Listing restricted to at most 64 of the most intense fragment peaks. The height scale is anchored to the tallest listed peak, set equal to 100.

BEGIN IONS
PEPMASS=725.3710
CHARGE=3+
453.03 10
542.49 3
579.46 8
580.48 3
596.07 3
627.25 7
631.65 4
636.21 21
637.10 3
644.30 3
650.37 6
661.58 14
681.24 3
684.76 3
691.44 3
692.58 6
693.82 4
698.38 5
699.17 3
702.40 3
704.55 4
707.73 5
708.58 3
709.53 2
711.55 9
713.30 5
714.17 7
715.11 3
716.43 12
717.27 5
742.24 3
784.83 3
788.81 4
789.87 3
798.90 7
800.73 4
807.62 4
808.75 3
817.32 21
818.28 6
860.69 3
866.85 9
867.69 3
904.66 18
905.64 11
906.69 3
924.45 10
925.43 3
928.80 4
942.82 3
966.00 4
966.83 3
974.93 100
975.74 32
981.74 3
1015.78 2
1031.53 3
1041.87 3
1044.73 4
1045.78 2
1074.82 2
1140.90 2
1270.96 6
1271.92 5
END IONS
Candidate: LITDVGNTVNKDPDIGDLM(+15.99)K
Confidence: 0.99
Lower-ranked matches: none
Elemental formula: C92H156N24O34S
Error: -1.1 ppm
Bonds covered: 9 of 19
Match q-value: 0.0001
Organism: Selaginella moellendorffii
Neutral mass: 2173.091 Da
Order not shown by the fragments: G6-V9, N10-D12, G16-K20
Peaks accounted for: y18^2 (974.93) | b12^2 (636.21) | y15^2 (817.32) | y8 (904.66) | y8 isotope (905.64) | y8^2 (453.03) | y17^2 (924.45) | y16^2 (866.85) | y5 (579.46) | b12 (1270.96) | y6 (692.58) | b12 isotope (1271.92) | y7 (807.62) | y11^2 (631.65) | b14^2 (742.24) | b5 (542.49) | y5 isotope (580.48)

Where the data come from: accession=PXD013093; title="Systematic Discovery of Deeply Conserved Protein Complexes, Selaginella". The sample originates from Selaginella moellendorffii. Proteolytic enzyme: trypsin. Instrument of acquisition: Orbitrap Fusion Lumos. Low-resolution MS/MS; allow 0.5 m/z on fragment masses.